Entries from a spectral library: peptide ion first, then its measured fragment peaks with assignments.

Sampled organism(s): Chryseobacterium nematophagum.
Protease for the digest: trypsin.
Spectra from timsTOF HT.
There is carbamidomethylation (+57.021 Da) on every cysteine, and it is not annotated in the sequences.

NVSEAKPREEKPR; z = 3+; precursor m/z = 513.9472
437.2399  1
442.9074  1 y11 3+
456.2577  4 y7 2+
520.3090  2 y8 2+
529.3054  1 y4
611.3415  1 y10-H2O 2+
611.8313  1 y10-NH3 2+
620.3287  1
620.3428  6 y10 2+
620.3618  1
654.8501  4 y11-H2O 2+
659.8411  1
668.8548  3
713.8931  3
713.9034  1
719.8893  2
894.4791  2 y7-NH3
911.5099  3 y7
927.4569  2
1026.4581  1
1026.5073  3
1110.6398  10 y9
1239.6805  11 y10
1249.6630  1
1308.6906  8 y11-H2O
1326.7163  100 y11
1326.7638  1
1418.7340  1
1425.7635  1
1425.7877  8 y12
1435.7701  17
1435.7765  2
1461.7617  2
1521.8143  3
1539.8362  5 prec
Est. probability: 0.99